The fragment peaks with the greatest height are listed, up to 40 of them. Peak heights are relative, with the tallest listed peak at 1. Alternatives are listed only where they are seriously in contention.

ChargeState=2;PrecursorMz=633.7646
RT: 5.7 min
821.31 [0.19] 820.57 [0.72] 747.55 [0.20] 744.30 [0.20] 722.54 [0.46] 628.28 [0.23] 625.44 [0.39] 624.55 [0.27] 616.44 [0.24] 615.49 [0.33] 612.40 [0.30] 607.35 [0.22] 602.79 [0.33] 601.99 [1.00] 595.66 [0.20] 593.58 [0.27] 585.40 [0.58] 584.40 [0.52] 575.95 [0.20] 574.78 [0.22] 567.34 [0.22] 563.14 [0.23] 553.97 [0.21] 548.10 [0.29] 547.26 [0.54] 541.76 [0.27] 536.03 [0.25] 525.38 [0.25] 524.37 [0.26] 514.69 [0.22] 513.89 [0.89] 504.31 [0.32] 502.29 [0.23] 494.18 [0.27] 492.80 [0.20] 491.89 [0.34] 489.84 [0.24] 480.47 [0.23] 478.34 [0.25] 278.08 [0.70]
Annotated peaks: 278.08 -> y(2) +CR, 494.18 -> y(4) +TD, 607.35 -> y(5) +I, 744.30 -> y(6) +H, 489.84 -> y(8)++ +SM[+15.9949]
Proposed sequence: SNSSM[+15.9949]HITDCR - very strong
PTMs: oxidation on M5; Chemical formula: C47H79N17O20S2; Theoretical neutral mass: 1265.5129 Da; Species: Homo sapiens; Residues the ladder does not order: S1-S3, S4-M5, T8-D9, C10-R11

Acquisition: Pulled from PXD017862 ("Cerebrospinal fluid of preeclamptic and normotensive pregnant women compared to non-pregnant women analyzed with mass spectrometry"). Sampled organism(s): Homo sapiens. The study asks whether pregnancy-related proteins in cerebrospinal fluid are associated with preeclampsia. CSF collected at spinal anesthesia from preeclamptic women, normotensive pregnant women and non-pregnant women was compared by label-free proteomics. The sample: material: cerebrospinal fluid. Protease: trypsin. Recorded with HCD fragmentation (instrument: Orbitrap Fusion Lumos). Fragments were measured at unit resolution, so match them within 0.5 m/z.